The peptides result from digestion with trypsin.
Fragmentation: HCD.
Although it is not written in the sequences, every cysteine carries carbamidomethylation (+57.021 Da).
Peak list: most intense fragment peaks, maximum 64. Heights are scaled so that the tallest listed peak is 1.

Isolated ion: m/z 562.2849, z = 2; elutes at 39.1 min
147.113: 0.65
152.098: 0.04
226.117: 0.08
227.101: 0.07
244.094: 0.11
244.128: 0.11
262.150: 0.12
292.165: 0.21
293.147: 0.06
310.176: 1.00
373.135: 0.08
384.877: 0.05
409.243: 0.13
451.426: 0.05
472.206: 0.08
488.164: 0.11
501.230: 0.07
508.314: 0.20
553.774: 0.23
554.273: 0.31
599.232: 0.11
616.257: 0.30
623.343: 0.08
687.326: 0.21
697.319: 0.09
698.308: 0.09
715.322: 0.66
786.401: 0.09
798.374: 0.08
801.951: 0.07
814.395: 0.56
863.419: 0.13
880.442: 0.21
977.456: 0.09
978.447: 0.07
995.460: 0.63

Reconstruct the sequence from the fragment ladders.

In neutral form, the 2+ precursor at m/z 562.2849 has a mass of 1122.555 Da.

Starting from water plus a proton (19.018), the y series reads from the C-terminus:
y1 147.113: +128.095 = K
y2 310.176: +163.063 = Y
y3 409.243: +99.067 = V
y4 508.314: +99.071 = V
y5 623.343: +115.029 = D
y7 880.442: +257.099 = possibly A + W, or C(+57.02) + P, or E + Q (order not shown)
y8 995.460: +115.018 = D
MH+ - last y ion: 128.10 = K

Starting from a proton (1.007), the b series reads from the N-terminus:
b2 244.128: +243.121 = possibly D + K, or G + W, or R + S (order not shown)
b4 501.230: +257.102 = possibly A + W, or C(+57.02) + P, or E + Q (order not shown)
b5 616.257: +115.027 = D
b6 715.322: +99.065 = V
b7 814.395: +99.073 = V
b8 977.456: +163.061 = Y
Last b ion to whole peptide (MH+, less water): 128.10 = K

Partial sequence: KD[gap 257.102]DVVYK.

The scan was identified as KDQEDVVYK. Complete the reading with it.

The gap of 257.102 is QE, calculated 257.101.
Its calculated mass is 1122.556 Da, and the precursor gives 1122.555.

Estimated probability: 0.99
Assigned peaks: 310.176 = y2, 715.322 = b6, 147.113 = y1, 995.460 = y8, 814.395 = b7, 554.273 = prec-NH3++ 13C, 616.257 = b5, 553.774 = prec-NH3++, 687.326 = a6, 880.442 = y7, 292.165 = y2-H2O, 508.314 = y4, 863.419 = y7-NH3, 409.243 = y3, 599.232 = b5-NH3, 488.164 = DQED internal, 244.128 = b2, 244.094 = DQ internal, 697.319 = b6-H2O, 786.401 = a7, 977.456 = b8, 373.135 = DQE internal, 226.117 = b2-H2O, 472.206 = QEDV internal, 623.343 = y5, 978.447 = y8-NH3, 227.101 = b2-NH3, 501.230 = b4, 293.147 = y2-NH3